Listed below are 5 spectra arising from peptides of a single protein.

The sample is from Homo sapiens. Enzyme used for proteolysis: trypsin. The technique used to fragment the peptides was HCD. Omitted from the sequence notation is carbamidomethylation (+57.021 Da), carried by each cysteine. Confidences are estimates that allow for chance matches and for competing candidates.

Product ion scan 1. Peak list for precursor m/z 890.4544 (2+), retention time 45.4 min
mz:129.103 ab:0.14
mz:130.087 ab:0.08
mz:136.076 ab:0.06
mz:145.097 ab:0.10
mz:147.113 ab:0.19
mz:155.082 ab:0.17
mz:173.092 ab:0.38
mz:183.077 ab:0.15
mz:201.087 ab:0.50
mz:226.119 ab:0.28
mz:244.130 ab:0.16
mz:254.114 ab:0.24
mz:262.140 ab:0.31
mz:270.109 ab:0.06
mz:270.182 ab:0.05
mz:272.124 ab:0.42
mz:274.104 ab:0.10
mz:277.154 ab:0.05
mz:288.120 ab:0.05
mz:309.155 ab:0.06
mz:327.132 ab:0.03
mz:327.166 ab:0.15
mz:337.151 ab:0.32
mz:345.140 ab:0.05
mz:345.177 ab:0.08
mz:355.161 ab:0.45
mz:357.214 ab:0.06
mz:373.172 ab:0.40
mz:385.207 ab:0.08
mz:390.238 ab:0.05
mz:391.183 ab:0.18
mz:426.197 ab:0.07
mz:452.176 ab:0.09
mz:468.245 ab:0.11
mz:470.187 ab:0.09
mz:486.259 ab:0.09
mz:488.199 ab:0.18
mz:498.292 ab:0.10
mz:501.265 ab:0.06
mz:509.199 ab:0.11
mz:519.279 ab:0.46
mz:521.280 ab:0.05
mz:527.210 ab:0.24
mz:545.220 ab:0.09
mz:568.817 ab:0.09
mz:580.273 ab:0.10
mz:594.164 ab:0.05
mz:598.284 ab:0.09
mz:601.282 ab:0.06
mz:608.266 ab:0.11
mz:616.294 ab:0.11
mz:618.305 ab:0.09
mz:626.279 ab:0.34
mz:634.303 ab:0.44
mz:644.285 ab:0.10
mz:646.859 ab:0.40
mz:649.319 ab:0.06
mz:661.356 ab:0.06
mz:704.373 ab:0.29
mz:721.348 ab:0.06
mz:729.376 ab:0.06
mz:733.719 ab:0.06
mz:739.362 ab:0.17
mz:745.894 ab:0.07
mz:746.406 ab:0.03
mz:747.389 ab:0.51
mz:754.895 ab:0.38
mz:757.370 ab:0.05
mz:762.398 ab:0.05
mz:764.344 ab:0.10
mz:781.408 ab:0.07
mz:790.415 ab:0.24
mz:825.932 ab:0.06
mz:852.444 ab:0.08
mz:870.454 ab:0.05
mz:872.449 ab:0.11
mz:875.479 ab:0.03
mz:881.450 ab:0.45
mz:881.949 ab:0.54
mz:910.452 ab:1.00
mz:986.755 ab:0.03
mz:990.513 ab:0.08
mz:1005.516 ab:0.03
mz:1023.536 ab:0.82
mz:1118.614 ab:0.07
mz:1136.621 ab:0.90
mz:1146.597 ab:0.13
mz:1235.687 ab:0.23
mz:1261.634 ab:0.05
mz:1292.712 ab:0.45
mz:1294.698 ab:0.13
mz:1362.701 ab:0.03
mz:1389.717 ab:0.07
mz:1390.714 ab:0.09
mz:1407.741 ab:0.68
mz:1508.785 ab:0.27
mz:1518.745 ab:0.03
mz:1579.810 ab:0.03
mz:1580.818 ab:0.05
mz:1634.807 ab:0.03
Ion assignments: 147.11 -> y_1 +K | 262.14 -> y_2 +D | 391.18 -> y_3 +E | 519.28 -> y_4 +K | 634.30 -> y_5 +D | 747.39 -> y_6 +L | 910.45 -> y_7 +Y | 1023.54 -> y_8 +L | 1136.62 -> y_9 +L | 568.82 -> y_9++ | 1235.69 -> y_10 +V | 1292.71 -> y_11 +G | 646.86 -> y_11++ | 1407.74 -> y_12 +N(deam) | 704.37 -> y_12++ | 1508.79 -> y_13 +T | 754.90 -> y_13++ | 1579.81 -> y_14 +A | 790.42 -> y_14++ | 825.93 -> y_15++ +A | 201.09 -> b_2 +EA | 272.12 -> b_3 +A | 373.17 -> b_4 +T | 488.20 -> b_5 +N(deam) | 545.22 -> b_6 +G | 644.29 -> b_7 +V | 757.37 -> b_8 +L | 870.45 -> b_9 +L | 1146.60 -> b_11 +YL | 1261.63 -> b_12 +D | 1389.72 -> b_13 +K | 129.10 -> y_1-H2O | 130.09 -> y_1-NH3 | 501.27 -> y_4-H2O | 616.29 -> y_5-H2O | 729.38 -> y_6-H2O | 1118.61 -> y_9-H2O | 1390.71 -> y_12-NH3 | 745.89 -> y_13-H2O++ | 781.41 -> y_14-H2O++ | 183.08 -> b_2-H2O | 254.11 -> b_3-H2O | 355.16 -> b_4-H2O | 470.19 -> b_5-H2O | 527.21 -> b_6-H2O | 626.28 -> b_7-H2O | 739.36 -> b_8-H2O | 852.44 -> b_9-H2O | 173.09 -> a_2 | 244.13 -> a_3 | 345.18 -> a_4 | 881.45 -> parent-H2O++ | 881.95 -> parent-NH3++ | 270.11 -> int. ATN(deam)-H2O | 270.18 -> int. GVL | 274.10 -> int. TN(deam)G | 277.15 -> int. LY | 288.12 -> int. ATN(deam) | 345.14 -> int. ATN(deam)G | 357.21 -> int. LDK | 385.21 -> int. N(deam)GVL | 390.24 -> int. LLY | 486.26 -> int. LDKE | 136.08 -> immonium Y | 1580.82 -> y_14 isotope
Hits:
- EAATN(deam)GVLLYLDKEDK | almost certain, 99%

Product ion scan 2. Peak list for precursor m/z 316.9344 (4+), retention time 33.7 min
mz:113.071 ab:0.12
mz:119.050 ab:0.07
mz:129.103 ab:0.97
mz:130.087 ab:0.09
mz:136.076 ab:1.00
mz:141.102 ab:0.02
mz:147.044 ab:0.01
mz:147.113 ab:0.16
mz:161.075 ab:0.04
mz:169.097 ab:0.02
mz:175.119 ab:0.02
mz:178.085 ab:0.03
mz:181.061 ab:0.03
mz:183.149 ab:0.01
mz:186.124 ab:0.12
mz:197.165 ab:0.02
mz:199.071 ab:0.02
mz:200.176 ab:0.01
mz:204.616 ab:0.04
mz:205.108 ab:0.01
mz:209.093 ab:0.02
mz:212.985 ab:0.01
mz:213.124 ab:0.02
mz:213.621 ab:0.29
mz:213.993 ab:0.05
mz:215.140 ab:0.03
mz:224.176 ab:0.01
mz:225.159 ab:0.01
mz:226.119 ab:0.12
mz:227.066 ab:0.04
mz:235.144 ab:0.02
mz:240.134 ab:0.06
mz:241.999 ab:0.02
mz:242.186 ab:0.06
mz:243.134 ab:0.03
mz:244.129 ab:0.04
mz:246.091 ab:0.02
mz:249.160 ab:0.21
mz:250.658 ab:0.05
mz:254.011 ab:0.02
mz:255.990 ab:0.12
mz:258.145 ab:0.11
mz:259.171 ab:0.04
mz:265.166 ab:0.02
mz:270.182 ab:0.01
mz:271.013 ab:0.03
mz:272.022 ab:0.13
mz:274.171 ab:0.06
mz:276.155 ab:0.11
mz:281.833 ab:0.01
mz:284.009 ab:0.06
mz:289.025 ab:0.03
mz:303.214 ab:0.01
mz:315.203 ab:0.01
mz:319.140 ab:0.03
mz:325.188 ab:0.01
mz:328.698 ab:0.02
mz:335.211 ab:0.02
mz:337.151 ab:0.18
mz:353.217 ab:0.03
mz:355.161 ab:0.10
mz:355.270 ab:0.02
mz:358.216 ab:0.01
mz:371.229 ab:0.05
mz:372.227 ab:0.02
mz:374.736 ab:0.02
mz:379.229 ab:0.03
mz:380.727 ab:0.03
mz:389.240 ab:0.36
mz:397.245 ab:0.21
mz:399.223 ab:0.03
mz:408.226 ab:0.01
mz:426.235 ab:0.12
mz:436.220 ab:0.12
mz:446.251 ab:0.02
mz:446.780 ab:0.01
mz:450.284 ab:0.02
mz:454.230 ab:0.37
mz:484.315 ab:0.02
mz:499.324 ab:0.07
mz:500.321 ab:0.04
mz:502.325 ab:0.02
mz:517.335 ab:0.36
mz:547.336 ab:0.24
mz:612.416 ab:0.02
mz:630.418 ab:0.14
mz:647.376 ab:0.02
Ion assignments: 147.11 -> y_1 +K | 276.16 -> y_2 +E | 389.24 -> y_3 +L | 517.34 -> y_4 +K | 259.17 -> y_4++ | 630.42 -> y_5 +L | 397.25 -> y_6++ +Y | 265.17 -> y_6+++ | 446.78 -> y_7++ +V | 379.23 -> y_9+++ +DK | 129.10 -> y_1-H2O | 130.09 -> y_1-NH3 | 258.15 -> y_2-H2O | 371.23 -> y_3-H2O | 499.32 -> y_4-H2O | 250.66 -> y_4-NH3++ | 227.07 -> b_2-H2O | 355.16 -> b_3-H2O | 178.09 -> b_3-H2O++ | 454.23 -> b_4-H2O | 215.14 -> int. LE-CO | 242.19 -> int. LK | 243.13 -> int. LE | 244.13 -> int. DK | 355.27 -> int. LKL | 484.32 -> int. LKLE | 136.08 -> immonium Y
Hits:
- EDKVYLKLEK | almost certain, 99%

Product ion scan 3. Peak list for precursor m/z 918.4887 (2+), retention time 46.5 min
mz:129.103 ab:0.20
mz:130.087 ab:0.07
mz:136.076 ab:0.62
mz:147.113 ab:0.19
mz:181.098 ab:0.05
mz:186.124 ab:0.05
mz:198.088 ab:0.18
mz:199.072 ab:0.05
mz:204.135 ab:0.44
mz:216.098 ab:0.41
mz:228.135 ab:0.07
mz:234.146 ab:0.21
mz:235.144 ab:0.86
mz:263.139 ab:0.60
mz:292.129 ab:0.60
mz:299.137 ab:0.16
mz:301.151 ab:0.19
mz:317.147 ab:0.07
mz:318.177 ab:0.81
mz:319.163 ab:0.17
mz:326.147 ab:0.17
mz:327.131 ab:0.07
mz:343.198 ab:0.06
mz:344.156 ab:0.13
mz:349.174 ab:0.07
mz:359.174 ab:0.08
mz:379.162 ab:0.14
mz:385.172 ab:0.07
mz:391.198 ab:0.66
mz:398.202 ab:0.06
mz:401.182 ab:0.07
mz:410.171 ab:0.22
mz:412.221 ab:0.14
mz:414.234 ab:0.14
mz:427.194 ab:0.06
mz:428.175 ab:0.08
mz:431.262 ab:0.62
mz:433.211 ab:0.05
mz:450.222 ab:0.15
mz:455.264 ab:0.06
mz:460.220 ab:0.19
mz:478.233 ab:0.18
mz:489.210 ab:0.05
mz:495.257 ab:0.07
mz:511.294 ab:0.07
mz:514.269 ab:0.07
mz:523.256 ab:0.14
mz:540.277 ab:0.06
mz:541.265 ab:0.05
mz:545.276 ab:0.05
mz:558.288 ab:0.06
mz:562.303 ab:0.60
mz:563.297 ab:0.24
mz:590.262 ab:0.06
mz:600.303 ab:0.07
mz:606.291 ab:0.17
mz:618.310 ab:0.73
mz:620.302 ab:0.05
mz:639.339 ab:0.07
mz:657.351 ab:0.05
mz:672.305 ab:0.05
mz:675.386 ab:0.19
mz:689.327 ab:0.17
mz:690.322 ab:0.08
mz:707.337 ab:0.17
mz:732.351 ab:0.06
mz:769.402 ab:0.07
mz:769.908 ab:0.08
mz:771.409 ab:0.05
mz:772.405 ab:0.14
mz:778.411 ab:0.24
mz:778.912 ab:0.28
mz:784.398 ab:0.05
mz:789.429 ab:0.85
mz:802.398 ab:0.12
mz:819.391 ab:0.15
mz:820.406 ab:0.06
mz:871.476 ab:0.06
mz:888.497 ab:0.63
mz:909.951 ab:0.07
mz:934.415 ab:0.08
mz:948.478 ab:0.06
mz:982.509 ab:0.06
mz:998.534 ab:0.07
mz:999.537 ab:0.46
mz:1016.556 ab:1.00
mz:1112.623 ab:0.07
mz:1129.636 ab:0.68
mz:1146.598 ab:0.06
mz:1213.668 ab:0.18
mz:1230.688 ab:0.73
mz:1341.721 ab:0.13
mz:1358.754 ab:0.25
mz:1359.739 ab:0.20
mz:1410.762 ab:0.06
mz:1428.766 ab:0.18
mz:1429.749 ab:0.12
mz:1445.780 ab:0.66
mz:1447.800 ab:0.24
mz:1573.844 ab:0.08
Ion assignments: 147.11 -> y_1 +K | 204.14 -> y_2 +G | 318.18 -> y_3 +N | 431.26 -> y_4 +L | 562.30 -> y_5 +M | 675.39 -> y_6 +L | 789.43 -> y_7 +N | 888.50 -> y_8 +V | 1016.56 -> y_9 +Q | 1129.64 -> y_10 +I | 1230.69 -> y_11 +T | 1358.75 -> y_12 +Q | 1445.78 -> y_13 +S | 1573.84 -> y_14 +Q | 263.14 -> b_2 +VY | 391.20 -> b_3 +Q | 478.23 -> b_4 +S | 606.29 -> b_5 +Q | 707.34 -> b_6 +T | 948.48 -> b_8 +IQ | 129.10 -> y_1-H2O | 130.09 -> y_1-NH3 | 186.12 -> y_2-H2O | 301.15 -> y_3-NH3 | 414.23 -> y_4-NH3 | 545.28 -> y_5-NH3 | 772.41 -> y_7-NH3 | 871.48 -> y_8-NH3 | 999.54 -> y_9-NH3 | 1112.62 -> y_10-NH3 | 1213.67 -> y_11-NH3 | 1341.72 -> y_12-NH3 | 1428.77 -> y_13-NH3 | 778.41 -> y_14-H2O++ | 778.91 -> y_14-NH3++ | 460.22 -> b_4-H2O | 689.33 -> b_6-H2O | 235.14 -> a_2 | 198.09 -> int. QS-H2O | 216.10 -> int. QS | 228.14 -> int. QV | 292.13 -> int. YQ | 299.14 -> int. SQT-H2O | 317.15 -> int. SQT | 326.15 -> int. QSQ-H2O | 343.20 -> int. QTI | 344.16 -> int. QSQ | 359.17 -> int. NLM | 379.16 -> int. YQS | 455.26 -> int. IQVN | 136.08 -> immonium Y
Hits:
- VYQSQTIQVNLMLNGK | almost certain, 99%

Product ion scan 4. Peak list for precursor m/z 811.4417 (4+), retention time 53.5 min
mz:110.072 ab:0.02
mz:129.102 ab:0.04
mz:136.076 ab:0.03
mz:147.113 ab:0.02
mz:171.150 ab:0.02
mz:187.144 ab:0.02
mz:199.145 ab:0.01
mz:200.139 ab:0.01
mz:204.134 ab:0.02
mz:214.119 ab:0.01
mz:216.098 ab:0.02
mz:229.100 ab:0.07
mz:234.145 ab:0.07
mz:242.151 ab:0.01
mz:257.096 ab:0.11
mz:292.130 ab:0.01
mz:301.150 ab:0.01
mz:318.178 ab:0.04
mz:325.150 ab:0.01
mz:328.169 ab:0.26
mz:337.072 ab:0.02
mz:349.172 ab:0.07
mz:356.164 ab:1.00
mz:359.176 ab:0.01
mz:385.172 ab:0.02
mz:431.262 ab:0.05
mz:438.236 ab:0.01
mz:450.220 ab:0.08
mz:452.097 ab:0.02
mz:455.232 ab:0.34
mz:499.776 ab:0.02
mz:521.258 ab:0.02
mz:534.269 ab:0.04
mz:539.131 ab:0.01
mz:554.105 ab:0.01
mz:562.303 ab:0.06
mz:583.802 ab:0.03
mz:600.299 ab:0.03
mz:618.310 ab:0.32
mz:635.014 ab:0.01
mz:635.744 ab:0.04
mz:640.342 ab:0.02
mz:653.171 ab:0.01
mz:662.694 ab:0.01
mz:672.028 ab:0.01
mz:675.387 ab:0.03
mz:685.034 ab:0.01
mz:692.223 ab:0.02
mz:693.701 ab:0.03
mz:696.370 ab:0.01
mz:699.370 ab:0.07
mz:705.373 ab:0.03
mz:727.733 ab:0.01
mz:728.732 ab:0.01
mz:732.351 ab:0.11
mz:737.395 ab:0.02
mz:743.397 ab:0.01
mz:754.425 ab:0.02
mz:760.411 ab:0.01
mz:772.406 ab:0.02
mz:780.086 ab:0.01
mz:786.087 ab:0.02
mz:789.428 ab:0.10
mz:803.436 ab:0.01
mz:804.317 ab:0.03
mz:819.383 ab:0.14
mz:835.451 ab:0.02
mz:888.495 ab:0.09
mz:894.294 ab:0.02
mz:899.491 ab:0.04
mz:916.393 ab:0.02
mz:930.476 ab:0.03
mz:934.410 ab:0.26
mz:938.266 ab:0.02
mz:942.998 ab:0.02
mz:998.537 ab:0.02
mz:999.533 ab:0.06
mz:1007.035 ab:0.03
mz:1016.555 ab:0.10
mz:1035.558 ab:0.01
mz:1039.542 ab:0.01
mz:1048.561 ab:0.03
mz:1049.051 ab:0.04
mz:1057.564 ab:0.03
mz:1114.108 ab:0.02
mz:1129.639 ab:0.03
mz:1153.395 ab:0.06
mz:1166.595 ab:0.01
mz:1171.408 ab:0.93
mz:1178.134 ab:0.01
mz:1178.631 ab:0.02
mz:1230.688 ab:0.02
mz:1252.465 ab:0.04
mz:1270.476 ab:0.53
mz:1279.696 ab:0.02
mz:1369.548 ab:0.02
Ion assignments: 147.11 -> y_1 +K | 204.13 -> y_2 +G | 318.18 -> y_3 +N | 431.26 -> y_4 +L | 562.30 -> y_5 +M | 675.39 -> y_6 +L | 789.43 -> y_7 +N | 888.50 -> y_8 +V | 1016.56 -> y_9 +Q | 1129.64 -> y_10 +I | 1230.69 -> y_11 +T | 696.37 -> b_6 | 930.48 -> b_8 +SF | 534.27 -> b_9++ +H | 1166.60 -> b_10 +V | 583.80 -> b_10++ | 1279.70 -> b_11 +I | 640.34 -> b_11++ | 835.45 -> b_14++ +KVY | 899.49 -> b_15++ +Q | 943.00 -> b_16++ +S | 1007.04 -> b_17++ +Q | 1057.56 -> b_18++ +T | 705.37 -> b_18+++ | 1114.11 -> b_19++ +I | 1178.13 -> b_20++ +Q | 129.10 -> y_1-H2O | 301.15 -> y_3-NH3 | 772.41 -> y_7-NH3 | 999.53 -> y_9-NH3 | 1048.56 -> b_18-H2O++ | 1049.05 -> b_18-NH3++ | 110.07 -> immonium H | 136.08 -> immonium Y | 1178.63 -> b_20++ isotope
Hits:
- KGIYSFSFHVIKVYQSQTIQVNLMLNGK | almost certain, 99%

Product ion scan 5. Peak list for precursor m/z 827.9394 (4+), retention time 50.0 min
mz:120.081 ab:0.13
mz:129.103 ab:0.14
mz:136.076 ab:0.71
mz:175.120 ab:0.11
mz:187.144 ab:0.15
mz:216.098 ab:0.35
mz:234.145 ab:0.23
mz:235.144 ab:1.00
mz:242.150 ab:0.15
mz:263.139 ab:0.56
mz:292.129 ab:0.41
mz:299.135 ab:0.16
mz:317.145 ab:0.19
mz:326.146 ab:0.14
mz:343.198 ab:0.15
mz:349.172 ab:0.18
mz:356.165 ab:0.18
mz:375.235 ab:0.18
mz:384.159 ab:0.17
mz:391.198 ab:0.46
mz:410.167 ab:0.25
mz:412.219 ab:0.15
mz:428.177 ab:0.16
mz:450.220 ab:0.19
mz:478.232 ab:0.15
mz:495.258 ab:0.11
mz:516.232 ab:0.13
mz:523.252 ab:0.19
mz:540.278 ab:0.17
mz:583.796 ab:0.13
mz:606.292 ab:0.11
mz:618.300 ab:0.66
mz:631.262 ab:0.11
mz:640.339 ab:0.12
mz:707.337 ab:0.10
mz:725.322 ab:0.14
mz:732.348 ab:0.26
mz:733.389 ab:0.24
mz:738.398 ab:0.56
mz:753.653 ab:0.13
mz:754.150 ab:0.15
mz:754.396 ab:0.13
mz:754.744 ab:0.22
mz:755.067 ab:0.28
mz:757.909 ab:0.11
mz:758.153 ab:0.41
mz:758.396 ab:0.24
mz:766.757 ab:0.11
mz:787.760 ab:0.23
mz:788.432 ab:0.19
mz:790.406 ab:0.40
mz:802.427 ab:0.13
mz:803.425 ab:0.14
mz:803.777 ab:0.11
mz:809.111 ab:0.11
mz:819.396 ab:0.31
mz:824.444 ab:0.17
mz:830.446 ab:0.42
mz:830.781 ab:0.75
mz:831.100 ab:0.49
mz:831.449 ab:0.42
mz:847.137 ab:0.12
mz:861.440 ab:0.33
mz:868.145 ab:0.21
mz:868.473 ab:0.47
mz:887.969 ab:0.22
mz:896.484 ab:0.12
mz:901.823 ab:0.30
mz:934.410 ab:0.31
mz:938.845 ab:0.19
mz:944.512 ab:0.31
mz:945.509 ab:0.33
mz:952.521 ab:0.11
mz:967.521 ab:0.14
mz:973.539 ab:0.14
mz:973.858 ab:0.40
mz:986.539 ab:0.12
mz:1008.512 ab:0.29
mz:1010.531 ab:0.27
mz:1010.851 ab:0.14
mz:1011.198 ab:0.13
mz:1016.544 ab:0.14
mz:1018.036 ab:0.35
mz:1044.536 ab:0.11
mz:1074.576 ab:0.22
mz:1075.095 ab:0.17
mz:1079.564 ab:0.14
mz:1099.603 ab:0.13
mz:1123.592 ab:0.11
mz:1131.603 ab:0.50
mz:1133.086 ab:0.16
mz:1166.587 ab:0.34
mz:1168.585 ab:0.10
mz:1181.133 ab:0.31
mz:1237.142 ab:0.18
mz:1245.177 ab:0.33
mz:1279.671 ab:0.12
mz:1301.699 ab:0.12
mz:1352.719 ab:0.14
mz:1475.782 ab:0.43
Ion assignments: 175.12 -> y_1 +R | 375.24 -> y_3 +VT | 733.39 -> y_6 +DKD | 790.41 -> y_7 +G | 861.44 -> y_8 +A | 1008.51 -> y_9 +F | 1079.56 -> y_10 +A | 540.28 -> y_10++ | 1166.59 -> y_11 +S | 583.80 -> y_11++ | 1279.67 -> y_12 +I | 640.34 -> y_12++ | 1475.78 -> y_14 +PV | 738.40 -> y_14++ | 887.97 -> y_17++ +NGK | 944.51 -> y_18++ +L | 1018.04 -> y_19++ +M(ox) | 1074.58 -> y_20++ +L | 1131.60 -> y_21++ +N | 754.74 -> y_21+++ | 1181.13 -> y_22++ +V | 787.76 -> y_22+++ | 1245.18 -> y_23++ +Q | 830.45 -> y_23+++ | 1301.70 -> y_24++ +I | 868.15 -> y_24+++ | 901.82 -> y_25+++ +T | 263.14 -> b_2 +VY | 391.20 -> b_3 +Q | 478.23 -> b_4 +S | 606.29 -> b_5 +Q | 707.34 -> b_6 +T | 1099.60 -> y_21-CH4SO++ | 235.14 -> a_2 | 216.10 -> int. QS | 242.15 -> int. IQ | 292.13 -> int. YQ | 299.14 -> int. SQT-H2O | 317.15 -> int. SQT | 343.20 -> int. QTI | 120.08 -> immonium F | 136.08 -> immonium Y | 830.78 -> y_23+++ isotope | 868.47 -> y_24+++ isotope
Hits:
- VYQSQTIQVNLM(ox)LNGKPVISAFAGDKDVTR | almost certain, 99%

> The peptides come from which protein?
Cerebellin-4 (CBLN4, Q9NTU7).

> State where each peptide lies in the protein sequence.
KGIYSFSFHVIKVYQSQTIQVNLMLNGK (117-144), VYQSQTIQVNLMLNGK (129-144), VYQSQTIQVNLMLNGKPVISAFAGDKDVTR (129-158), EAATNGVLLYLDKEDK (159-174), EDKVYLKLEK (172-181).

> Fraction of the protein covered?
32% of the protein: 65 of 201 residues.